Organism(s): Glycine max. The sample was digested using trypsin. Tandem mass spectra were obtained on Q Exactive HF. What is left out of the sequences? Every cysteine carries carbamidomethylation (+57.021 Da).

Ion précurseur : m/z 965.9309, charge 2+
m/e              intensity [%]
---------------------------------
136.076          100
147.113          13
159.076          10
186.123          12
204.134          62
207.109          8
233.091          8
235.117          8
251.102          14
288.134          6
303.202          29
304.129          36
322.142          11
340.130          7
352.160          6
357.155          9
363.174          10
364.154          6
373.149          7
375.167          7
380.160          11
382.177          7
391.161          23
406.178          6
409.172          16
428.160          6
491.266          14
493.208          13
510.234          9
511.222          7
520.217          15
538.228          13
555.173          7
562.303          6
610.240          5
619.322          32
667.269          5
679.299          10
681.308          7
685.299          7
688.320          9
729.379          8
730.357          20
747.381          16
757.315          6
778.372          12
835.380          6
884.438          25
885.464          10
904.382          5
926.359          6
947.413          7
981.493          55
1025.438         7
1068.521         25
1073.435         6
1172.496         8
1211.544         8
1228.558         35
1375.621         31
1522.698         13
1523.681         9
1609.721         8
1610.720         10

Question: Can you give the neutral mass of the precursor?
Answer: By the relation M = (m/z − 1.00728) × 2, M is 1929.847 Da.

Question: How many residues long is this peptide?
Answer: Its length is 18 residues.

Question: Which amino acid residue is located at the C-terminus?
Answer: K (lysine).

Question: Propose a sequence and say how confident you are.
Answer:
- GTYSFFCSPHQGAGMVGK [99%]

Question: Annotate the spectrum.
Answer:
136.076: imm(Y)
147.113: y1+
159.076: b2+
186.123: y2-H2O+
204.134: y2+
233.091: internal YS-H2O
235.117: internal PH
251.102: internal YS
303.202: y3+
304.129: b3-H2O+
322.142: b3+
363.174: internal PHQ
382.177: internal SFF
391.161: b4-H2O+
409.172: b4+
491.266: y5+
538.228: b5-H2O+
562.303: y6+
619.322: y7+
685.299: b6-H2O+
688.320: y13++
730.357: y8-NH3+
747.381: y8+
884.438: y9+
981.493: y10+
1068.521: y11+
1211.544: y12-NH3+
1228.558: y12+
1375.621: y13+
1522.698: y14+
1609.721: y15+
1610.720: y15+ isotope

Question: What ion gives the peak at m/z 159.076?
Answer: m/z 159.076 = b2+; the first 2 residues (GT), charge 1+.